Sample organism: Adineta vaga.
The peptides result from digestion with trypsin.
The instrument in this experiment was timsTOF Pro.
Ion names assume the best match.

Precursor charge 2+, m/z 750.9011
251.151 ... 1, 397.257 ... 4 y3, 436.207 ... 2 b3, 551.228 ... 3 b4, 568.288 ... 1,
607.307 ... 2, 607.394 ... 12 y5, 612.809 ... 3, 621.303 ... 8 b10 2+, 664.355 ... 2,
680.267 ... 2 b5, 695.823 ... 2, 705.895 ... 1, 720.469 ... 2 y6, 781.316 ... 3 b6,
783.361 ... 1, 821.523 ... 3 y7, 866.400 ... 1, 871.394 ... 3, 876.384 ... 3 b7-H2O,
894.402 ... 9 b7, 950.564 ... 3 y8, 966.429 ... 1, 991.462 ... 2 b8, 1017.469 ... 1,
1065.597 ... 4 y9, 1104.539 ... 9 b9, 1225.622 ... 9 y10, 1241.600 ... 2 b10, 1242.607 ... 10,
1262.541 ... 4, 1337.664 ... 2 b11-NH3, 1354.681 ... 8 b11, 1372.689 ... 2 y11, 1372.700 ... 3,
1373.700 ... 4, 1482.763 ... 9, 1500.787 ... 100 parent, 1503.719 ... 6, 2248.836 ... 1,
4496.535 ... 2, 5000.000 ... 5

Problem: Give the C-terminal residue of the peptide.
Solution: Lysine (K)

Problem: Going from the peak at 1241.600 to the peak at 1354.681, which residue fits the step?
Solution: The gap equals 113.081 and corresponds to leucine or isoleucine (L/I), which has a residue mass of 113.084.

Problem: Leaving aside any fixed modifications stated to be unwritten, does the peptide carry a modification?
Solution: Yep: carbamidomethylation on C3.

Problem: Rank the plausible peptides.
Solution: KFC[Carbamidomethyl]DETLPIHLK (confident, 99%)

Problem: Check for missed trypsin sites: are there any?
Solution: 1, on the C-terminal side of K1.

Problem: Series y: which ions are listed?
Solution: y3, y5, y6, y7, y8, y9, y10 and y11.

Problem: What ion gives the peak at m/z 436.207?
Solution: m/z 436.207, ion b3, the first 3 residues (KFC), charge 1+.